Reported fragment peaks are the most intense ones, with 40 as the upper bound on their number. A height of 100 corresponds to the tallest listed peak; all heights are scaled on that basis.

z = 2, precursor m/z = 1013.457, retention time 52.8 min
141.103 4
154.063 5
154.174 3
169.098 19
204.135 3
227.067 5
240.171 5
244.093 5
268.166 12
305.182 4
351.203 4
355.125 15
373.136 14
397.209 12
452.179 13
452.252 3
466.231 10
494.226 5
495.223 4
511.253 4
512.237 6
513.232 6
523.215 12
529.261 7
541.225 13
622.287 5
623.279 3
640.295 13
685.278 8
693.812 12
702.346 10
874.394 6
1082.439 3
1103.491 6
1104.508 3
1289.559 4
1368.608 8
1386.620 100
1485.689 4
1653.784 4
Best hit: EDQPAVPGETQGDSYFTGK
Estimated confidence: almost certain
Modifications: none; Intensity explained: 77%; Backbone bonds with an ion: 9 of 18; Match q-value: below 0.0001; Protein: WD repeat-containing protein 3 (WDR3, Q9UNX4); Neutral mass: 2024.899 Da; Residues the ladder does not order: E1-Q3, P4-A5, G8-Q11, G12-D13, S14-Y15, G18-K19
Peaks accounted for: 1386.620 -> y13, 169.098 -> int PA, 355.125 -> b3-H2O, 373.136 -> b3, 541.225 -> b5, 640.295 -> b6, 452.179 -> b4-H2O, 523.215 -> b5-H2O, 268.166 -> int PAV, 693.812 -> y13++, 702.346 -> y6, 1368.608 -> y13-H2O, 874.394 -> y8, 513.232 -> a5, 622.287 -> b6-H2O, 244.093 -> int DQ, 227.067 -> b2-H2O, 1485.689 -> y14, 1653.784 -> y16, 141.103 -> int PA-CO, 1289.559 -> y12, 305.182 -> y3, 204.135 -> y2, 452.252 -> y4

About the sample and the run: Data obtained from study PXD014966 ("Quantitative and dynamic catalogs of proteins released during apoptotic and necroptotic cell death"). The biological material was derived from Homo sapiens. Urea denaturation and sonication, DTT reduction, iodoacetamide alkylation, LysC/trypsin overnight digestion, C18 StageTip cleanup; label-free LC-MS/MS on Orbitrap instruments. Experimental condition: treatment: vehicle (DMSO); time: 7 h; method: label-free. The peptides come from proteins digested with trypsin. Fragmentation mode: HCD.